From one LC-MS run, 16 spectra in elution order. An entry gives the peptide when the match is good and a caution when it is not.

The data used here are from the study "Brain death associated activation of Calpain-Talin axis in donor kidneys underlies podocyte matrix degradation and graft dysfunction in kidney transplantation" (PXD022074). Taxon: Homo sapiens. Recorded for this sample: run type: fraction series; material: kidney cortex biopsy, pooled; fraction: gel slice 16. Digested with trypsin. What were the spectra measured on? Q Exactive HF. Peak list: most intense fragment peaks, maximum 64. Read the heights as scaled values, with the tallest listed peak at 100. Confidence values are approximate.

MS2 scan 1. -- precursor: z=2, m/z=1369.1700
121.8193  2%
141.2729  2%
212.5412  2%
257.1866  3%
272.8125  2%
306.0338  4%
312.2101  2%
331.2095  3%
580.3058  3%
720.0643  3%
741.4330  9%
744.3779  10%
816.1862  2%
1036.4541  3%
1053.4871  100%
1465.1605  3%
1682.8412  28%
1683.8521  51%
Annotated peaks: no ion series assigned
Call: no reliable match
Neutral mass: 2736.325 Da

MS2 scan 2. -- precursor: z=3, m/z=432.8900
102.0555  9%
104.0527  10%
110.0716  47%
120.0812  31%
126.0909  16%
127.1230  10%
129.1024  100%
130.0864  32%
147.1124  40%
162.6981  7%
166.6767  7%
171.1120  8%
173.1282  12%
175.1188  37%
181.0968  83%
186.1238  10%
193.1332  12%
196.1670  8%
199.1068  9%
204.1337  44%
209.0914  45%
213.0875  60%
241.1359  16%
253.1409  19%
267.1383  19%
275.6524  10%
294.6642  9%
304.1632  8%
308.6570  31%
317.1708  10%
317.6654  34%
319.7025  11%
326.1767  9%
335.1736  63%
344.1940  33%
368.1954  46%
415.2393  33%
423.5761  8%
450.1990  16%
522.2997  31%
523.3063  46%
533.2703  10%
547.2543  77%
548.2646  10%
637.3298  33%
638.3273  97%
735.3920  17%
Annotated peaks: 147.1124: y1, 204.1337: y2, 335.1736: y3, 450.1990: y4, 547.2543: y5, 171.1120: b1, 275.6524: b4++, 326.1767: b5++, 129.1024: y1-H2O, 130.0864: y1-NH3, 186.1238: y2-H2O, 533.2703: b4-NH3, 267.1383: b4-NH3++, 317.1708: b5-H2O++, 317.6654: b5-NH3++, 102.0555: imm E, 104.0527: imm M, 110.0716: imm H
Call: [+42.0106]-KEIHTVPDMGK
Assignment confidence: 85%
Lower-ranked matches: none
Mods: acetylation on the N-terminus | Chemical formula: C56H93N15O18S | Calculated monoisotopic mass: 1295.6544 Da | Intensity explained: 41% | Neutral mass: 1295.648 Da | Residues whose order the peaks leave open: E2-H4

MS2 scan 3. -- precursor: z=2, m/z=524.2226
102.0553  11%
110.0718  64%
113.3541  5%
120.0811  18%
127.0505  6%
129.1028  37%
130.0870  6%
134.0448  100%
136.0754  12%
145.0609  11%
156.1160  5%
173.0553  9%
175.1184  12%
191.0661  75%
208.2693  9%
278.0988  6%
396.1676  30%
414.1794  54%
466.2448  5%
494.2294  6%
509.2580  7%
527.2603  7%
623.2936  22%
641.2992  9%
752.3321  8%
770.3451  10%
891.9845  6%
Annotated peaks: 134.0448: y1, 191.0661: y2, 278.0988: y3, 414.1794: b3, 527.2603: b4, 641.2992: b5, 770.3451: b6, 173.0553: y2-H2O, 396.1676: b3-H2O, 623.2936: b5-H2O, 752.3321: b6-H2O, 102.0553: a1, 127.0505: internal-SG-H2O, 145.0609: internal-SG, 110.0718: imm H, 120.0811: imm F
Call: EFHLNESGD
Assignment confidence: 99%
Lower-ranked matches: none
Mods: none | Chemical formula: C44H62N12O18 | Calculated monoisotopic mass: 1046.4305 Da | Intensity explained: 80% | Neutral mass: 1046.431 Da | Residues whose order the peaks leave open: E1-H3

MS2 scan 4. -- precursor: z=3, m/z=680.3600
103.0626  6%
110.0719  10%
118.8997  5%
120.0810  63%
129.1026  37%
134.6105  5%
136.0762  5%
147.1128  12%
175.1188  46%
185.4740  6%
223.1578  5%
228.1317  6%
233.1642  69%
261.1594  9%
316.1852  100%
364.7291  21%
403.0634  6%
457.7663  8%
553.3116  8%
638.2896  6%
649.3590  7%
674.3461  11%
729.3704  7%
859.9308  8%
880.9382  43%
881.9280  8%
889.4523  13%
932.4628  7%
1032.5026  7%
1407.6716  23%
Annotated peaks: 175.1188: y1, 316.1852: y6++, 553.3116: y10++, 889.4523: y16++, 261.1594: b2, 1032.5026: b9, 1407.6716: b12, 932.4628: b17++, 729.3704: y7-NH3, 880.9382: y16-NH3++, 233.1642: a2, 674.3461: precursor-NH3+++, 120.0810: imm F
Call: FIAENSRDVFIDSGGVRR isolated at M+1
Assignment confidence: 75%
Lower-ranked matches: none
Neutral mass: 2038.058 Da (M+1 peak)

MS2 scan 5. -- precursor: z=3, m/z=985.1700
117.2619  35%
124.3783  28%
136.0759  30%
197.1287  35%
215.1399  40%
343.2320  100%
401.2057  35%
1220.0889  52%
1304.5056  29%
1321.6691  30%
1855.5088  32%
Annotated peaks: 343.2320: y3, 1321.6691: y12, 1220.0889: y23++, 401.2057: b4, 215.1399: a2, 197.1287: internal-PV, 136.0759: imm Y
Call: EITGIGPSTTTETETIAKYEIMDGAPVK isolated at M+1
Assignment confidence: 60%
Lower-ranked matches: none
Neutral mass: 2952.488 Da (M+1 peak)

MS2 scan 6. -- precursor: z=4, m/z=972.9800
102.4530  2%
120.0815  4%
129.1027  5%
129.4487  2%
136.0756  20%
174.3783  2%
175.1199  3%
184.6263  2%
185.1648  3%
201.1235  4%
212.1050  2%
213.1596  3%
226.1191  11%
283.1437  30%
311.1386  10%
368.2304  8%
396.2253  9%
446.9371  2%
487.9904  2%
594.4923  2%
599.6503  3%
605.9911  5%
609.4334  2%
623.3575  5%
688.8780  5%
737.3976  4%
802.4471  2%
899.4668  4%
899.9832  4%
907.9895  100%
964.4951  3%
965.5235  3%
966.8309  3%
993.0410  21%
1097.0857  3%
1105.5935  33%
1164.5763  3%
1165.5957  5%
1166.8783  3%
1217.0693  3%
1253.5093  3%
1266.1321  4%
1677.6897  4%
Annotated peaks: 175.1199: y1, 623.3575: y11++, 688.8780: y12++, 802.4471: y14++, 907.9895: y16++, 993.0410: y18++, 1105.5935: y20++, 737.3976: y20+++, 311.1386: b2, 1677.6897: b16, 899.4668: y16-NH3++, 1097.0857: y20-NH3++, 283.1437: a2, 212.1050: internal-NP, 226.1191: internal-PQ, 396.2253: internal-PQGI, 120.0815: imm F, 136.0756: imm Y
Call: YFNPTGAHASGC[+57.0215]IGEDPQGIPNNLMPYVSQVAIGRR isolated at M+2
Assignment confidence: 60%
Lower-ranked matches: none
Neutral mass: 3887.891 Da (M+2 peak)

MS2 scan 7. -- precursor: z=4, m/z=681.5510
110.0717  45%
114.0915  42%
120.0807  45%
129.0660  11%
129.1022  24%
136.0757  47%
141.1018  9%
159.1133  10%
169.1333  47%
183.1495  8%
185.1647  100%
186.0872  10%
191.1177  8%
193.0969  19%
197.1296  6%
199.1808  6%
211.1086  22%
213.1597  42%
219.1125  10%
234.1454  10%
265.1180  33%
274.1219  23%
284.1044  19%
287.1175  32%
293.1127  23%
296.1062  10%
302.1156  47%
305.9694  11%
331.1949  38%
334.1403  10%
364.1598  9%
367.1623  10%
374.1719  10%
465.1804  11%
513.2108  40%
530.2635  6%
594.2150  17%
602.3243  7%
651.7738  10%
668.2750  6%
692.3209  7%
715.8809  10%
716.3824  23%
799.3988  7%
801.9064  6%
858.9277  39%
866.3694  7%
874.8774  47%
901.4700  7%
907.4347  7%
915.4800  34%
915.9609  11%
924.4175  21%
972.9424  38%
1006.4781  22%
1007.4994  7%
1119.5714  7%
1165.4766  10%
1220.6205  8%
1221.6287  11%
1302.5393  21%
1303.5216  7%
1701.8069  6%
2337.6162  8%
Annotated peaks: 287.1175: y2, 513.2108: y4, 1165.4766: y9, 1302.5393: y10, 651.7738: y10++, 874.8774: y14++, 924.4175: y15++, 972.9424: y16++, 302.1156: b2, 465.1804: b3, 594.2150: b4, 866.3694: y14-NH3++, 284.1044: b2-H2O, 114.0915: a1, 274.1219: a2, 169.1333: internal-PV-CO, 186.0872: internal-GQ, 197.1296: internal-PV, 265.1180: internal-YE-CO, 293.1127: internal-YE, 334.1403: internal-GEF, 364.1598: internal-HPE, 110.0717: imm H, 120.0807: imm F, 136.0757: imm Y
Call: [+42.0106]-VC[+57.0215]YEGQPVGEFIHC[+57.0215]LQNHPEHM
Assignment confidence: 40%
Lower-ranked matches: none
Neutral mass: 2722.175 Da

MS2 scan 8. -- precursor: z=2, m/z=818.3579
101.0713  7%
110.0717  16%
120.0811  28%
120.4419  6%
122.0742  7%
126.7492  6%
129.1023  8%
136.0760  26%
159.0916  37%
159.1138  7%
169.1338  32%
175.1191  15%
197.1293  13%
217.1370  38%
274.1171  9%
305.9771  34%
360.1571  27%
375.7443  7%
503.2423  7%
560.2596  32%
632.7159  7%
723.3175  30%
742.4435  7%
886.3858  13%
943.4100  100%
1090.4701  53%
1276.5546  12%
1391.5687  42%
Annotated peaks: 175.1191: y1, 503.2423: y4, 560.2596: y5, 723.3175: y6, 886.3858: y7, 943.4100: y8, 1090.4701: y9, 1276.5546: y10, 1391.5687: y11, 360.1571: b3, 217.1370: a2, 120.0811: imm F, 136.0760: imm Y, 159.0916: imm W
Call: IMDWFGYYGGPC[+71.0371]R
Assignment confidence: 70%
Lower-ranked matches: none
Neutral mass: 1634.701 Da

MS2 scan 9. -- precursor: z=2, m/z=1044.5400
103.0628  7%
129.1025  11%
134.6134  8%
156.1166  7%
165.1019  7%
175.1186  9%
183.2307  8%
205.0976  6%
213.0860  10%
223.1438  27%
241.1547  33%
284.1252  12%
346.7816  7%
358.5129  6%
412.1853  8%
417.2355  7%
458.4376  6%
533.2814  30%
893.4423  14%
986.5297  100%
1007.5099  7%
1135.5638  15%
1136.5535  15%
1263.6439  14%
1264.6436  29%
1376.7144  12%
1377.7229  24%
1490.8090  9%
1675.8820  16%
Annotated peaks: 175.1186: y1, 533.2814: y4, 1007.5099: y8, 1136.5535: y9, 1264.6436: y10, 1377.7229: y11, 1490.8090: y12, 1675.8820: y14, 986.5297: y17++, 213.0860: b2, 284.1252: b3, 412.1853: b4
Call: DPAQGQLLKELMQ[+0.9840]TPNFR isolated at M+1
Assignment confidence: 75%
Lower-ranked matches: DPAQGQ[+0.9840]LLKELMQTPNFR isolated at M+1 [15%]
Neutral mass: 2087.065 Da (M+1 peak)

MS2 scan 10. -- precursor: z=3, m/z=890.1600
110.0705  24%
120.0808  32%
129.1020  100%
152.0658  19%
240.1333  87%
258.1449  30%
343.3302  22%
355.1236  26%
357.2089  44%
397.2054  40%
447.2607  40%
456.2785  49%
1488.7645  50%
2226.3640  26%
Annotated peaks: 447.2607: y4, 1488.7645: y13, 258.1449: b2, 357.2089: b3, 456.2785: b4, 129.1020: y1-H2O, 240.1333: b2-H2O, 397.2054: internal-PLAD, 120.0808: imm F
Call: EKVVPLADIITPNQFEAELLSGRK isolated at M+1
Assignment confidence: 60%
Lower-ranked matches: none
Neutral mass: 2667.458 Da (M+1 peak)

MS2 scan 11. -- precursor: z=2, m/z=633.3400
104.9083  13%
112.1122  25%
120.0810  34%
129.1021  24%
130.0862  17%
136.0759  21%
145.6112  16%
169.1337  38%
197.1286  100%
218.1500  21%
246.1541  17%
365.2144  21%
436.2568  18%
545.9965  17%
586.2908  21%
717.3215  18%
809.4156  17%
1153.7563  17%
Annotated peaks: 218.1500: y2, 365.2144: y3, 436.2568: y4, 809.4156: y7, 197.1286: b2, 586.2908: b5, 717.3215: b6, 129.1021: y1-H2O, 130.0862: y1-NH3, 112.1122: a1, 169.1337: a2, 120.0810: imm F
Call: [+26.0157]-LGLM[+15.9949]EMIAFAK
Assignment confidence: 85%
Lower-ranked matches: none
Mods: an acetaldehyde adduct on the N-terminus and oxidation on M4 | Calculated monoisotopic mass: 1264.6560 Da | Intensity explained: 78% | Neutral mass: 1264.665 Da | Residues whose order the peaks leave open: L1-G2, L3-M4, A10-K11

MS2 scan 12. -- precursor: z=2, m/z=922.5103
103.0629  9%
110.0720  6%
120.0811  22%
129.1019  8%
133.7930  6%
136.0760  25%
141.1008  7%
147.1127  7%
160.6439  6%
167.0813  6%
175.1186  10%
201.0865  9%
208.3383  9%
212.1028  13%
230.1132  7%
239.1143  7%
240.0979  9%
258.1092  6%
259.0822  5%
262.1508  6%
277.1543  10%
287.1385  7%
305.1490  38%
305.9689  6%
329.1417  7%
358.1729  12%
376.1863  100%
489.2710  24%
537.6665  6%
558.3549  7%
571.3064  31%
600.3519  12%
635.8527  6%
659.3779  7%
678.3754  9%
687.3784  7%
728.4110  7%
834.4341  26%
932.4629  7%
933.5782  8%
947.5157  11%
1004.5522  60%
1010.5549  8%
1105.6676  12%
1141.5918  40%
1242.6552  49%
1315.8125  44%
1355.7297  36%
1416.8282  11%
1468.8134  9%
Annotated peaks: 175.1186: y1, 262.1508: y2, 600.3519: y6, 687.3784: y7, 834.4341: y8, 947.5157: y9, 1004.5522: y10, 1141.5918: y11, 571.3064: y11++, 1242.6552: y12, 1355.7297: y13, 678.3754: y13++, 1468.8134: y14, 305.1490: b2, 376.1863: b3, 489.2710: b4, 1010.5549: b9, 287.1385: b2-H2O, 358.1729: b3-H2O, 277.1543: a2, 239.1143: internal-TH, 110.0720: imm H, 120.0811: imm F, 136.0760: imm Y
Call: [+42.0106]-VYAILTHGIFSGPAISR
Assignment confidence: 80%
Lower-ranked matches: none
Neutral mass: 1843.006 Da

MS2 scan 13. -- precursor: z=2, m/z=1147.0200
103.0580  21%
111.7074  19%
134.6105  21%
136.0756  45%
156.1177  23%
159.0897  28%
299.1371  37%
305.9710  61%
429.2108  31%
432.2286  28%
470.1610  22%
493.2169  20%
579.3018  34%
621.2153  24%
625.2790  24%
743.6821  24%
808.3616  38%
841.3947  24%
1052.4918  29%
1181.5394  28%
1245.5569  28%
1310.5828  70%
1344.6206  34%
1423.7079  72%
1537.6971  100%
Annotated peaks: 432.2286: y3, 579.3018: y4, 808.3616: y6, 1052.4918: y8, 1181.5394: y9, 1310.5828: y10, 1537.6971: y12, 299.1371: a2, 136.0756: imm Y, 159.0897: imm W
Call: YYTGGNVNLEEMLNDFWAR isolated at M+1
Assignment confidence: 65%
Lower-ranked matches: YYTGGN[+0.9840]VNLEEMLNDFWAR [25%]
The extra dalton could be deamidation or an isotope peak.
Neutral mass: 2292.025 Da (M+1 peak)

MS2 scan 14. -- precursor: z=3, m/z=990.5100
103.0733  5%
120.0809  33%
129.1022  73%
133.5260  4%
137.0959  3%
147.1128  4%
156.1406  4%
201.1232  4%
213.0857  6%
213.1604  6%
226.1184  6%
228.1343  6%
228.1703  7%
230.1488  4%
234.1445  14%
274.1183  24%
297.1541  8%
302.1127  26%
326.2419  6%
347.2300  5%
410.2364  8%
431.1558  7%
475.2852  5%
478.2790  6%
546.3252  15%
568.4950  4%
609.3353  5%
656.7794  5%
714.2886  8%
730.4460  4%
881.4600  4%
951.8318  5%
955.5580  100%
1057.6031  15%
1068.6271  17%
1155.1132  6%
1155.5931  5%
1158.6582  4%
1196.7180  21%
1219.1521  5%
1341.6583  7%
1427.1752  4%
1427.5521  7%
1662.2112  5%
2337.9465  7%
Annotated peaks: 147.1128: y1, 234.1445: y2, 347.2300: y3, 475.2852: y4, 546.3252: y5, 730.4460: y7, 955.5580: y9, 478.2790: y9++, 1068.6271: y10, 1196.7180: y11, 1155.1132: y20++, 1219.1521: y21++, 951.8318: y24+++, 302.1127: b2, 431.1558: b3, 656.7794: b10++, 1427.5521: b11, 714.2886: b11++, 129.1022: y1-H2O, 274.1183: a2, 201.1232: internal-LS, 226.1184: internal-PQ, 228.1703: internal-VK, 230.1488: internal-TK, 297.1541: internal-PQA, 410.2364: internal-IPQA, 609.3353: internal-PQAIAQ, 120.0809: imm F
Call: DWETKNFDFEDVFVKIPQAIAQLSK isolated at M+1
Assignment confidence: 99%
Lower-ranked matches: none
Mods: none | Chemical formula: C138H206N32O41 | Calculated monoisotopic mass: 2967.5018 Da | Intensity explained: 82% | Neutral mass: 2968.508 Da (M+1 peak) | Residues whose order the peaks leave open: N6-E10, V12-V14, P17-Q18, A19-I20

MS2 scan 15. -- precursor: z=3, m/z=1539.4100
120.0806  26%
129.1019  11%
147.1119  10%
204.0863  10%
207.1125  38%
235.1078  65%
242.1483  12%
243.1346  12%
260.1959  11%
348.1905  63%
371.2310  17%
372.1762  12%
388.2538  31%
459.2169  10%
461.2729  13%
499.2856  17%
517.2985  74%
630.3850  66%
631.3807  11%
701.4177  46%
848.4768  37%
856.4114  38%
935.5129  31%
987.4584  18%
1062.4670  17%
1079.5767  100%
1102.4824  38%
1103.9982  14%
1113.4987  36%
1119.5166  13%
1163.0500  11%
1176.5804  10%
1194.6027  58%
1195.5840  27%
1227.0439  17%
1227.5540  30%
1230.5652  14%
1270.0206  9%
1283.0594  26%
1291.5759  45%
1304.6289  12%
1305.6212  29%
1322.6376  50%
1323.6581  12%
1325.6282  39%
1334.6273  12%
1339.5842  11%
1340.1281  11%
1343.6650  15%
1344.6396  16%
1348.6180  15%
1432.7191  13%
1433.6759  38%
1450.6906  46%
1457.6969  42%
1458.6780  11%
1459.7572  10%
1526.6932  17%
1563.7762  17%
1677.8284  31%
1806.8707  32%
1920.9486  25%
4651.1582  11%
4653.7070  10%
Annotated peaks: 147.1119: y1, 260.1959: y2, 388.2538: y3, 517.2985: y4, 630.3850: y5, 701.4177: y6, 848.4768: y7, 935.5129: y8, 1079.5767: y10, 1194.6027: y11, 1322.6376: y12, 1450.6906: y13, 1563.7762: y14, 1677.8284: y15, 1806.8707: y16, 1195.5840: y21++, 235.1078: b2, 348.1905: b3, 461.2729: b4, 856.4114: b7, 987.4584: b8, 1102.4824: b9, 1230.5652: b10, 1343.6650: b11, 1457.6969: b12, 1062.4670: b18++, 1227.0439: b21++, 1291.5759: b22++, 129.1019: y1-H2O, 371.2310: y3-NH3, 499.2856: y4-H2O, 1176.5804: y11-H2O, 1304.6289: y12-H2O, 1305.6212: y12-NH3, 1432.7191: y13-H2O, 1433.6759: y13-NH3, 1325.6282: b11-H2O, 1526.6932: b13-H2O, 1103.9982: b19-H2O++, 1283.0594: b22-NH3++, 1339.5842: b23-NH3++, 207.1125: a2, 242.1483: internal-LQ, 243.1346: internal-LE, 372.1762: internal-LEE, 120.0806: imm F, 1227.5540: b21++ 13C
Call: SFILEEHMDKINSC[+57.0215]FSANTVEEIIENLQQDGSSFALEQLK isolated at M+2
Assignment confidence: 70%
Lower-ranked matches: SFILEEHMDKINSC[+57.0215]FSAN[+0.9840]TVEEIIENLQQDGSSFALEQLK isolated at M+1 [20%]; SFILEEHMDKIN[+0.9840]SC[+57.0215]FSANTVEEIIENLQQDGSSFALEQLK isolated at M+1 [5%]
The extra dalton could be deamidation or an isotope peak.
Neutral mass: 4615.208 Da (M+2 peak)

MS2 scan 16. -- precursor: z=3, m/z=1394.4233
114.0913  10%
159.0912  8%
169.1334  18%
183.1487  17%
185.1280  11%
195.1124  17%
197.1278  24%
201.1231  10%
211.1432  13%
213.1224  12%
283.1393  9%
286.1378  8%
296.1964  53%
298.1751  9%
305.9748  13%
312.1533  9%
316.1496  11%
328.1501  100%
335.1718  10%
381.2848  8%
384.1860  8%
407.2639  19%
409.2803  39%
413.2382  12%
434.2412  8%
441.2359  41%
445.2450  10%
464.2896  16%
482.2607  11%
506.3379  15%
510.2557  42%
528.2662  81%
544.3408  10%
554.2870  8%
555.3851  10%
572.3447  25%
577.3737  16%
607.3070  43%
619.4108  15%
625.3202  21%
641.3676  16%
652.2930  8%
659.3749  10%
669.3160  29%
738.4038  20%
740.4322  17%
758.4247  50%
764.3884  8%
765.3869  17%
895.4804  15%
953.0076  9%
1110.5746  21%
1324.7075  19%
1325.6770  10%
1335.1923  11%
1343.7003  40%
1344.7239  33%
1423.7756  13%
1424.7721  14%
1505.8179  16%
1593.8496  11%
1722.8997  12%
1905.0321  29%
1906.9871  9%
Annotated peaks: 335.1718: y3, 434.2412: y4, 758.4247: y7, 895.4804: y8, 1110.5746: y10, 1324.7075: y12, 1423.7756: y13, 1593.8496: y15, 1905.0321: y18, 953.0076: y18++, 1343.7003: y26++, 213.1224: b2, 328.1501: b3, 441.2359: b4, 528.2662: b5, 625.3202: b6, 738.4038: b7, 1505.8179: y14-NH3, 1335.1923: y26-NH3++, 195.1124: b2-H2O, 510.2557: b5-H2O, 607.3070: b6-H2O, 114.0913: a1, 185.1280: a2, 413.2382: a4, 169.1334: internal-PV-CO, 183.1487: internal-PI-CO, 197.1278: internal-PV, 201.1231: internal-LS, 211.1432: internal-PI, 283.1393: internal-PAN, 286.1378: internal-GLD, 296.1964: internal-PVV, 298.1751: internal-LSP, 312.1533: internal-PVD, 316.1496: internal-DLS, 384.1860: internal-PANT, 407.2639: internal-PIPV, 409.2803: internal-IPVV, 482.2607: internal-PVDAV, 572.3447: internal-PVVLY, 659.3749: internal-PVVLYS, 1424.7721: y13 13C
Call: [+42.0106]-VADLSPIPVVLYSVPANTGLDLPVDAVVTLSQHPNIVGMK
Assignment confidence: 40%
Lower-ranked matches: none
Neutral mass: 4180.248 Da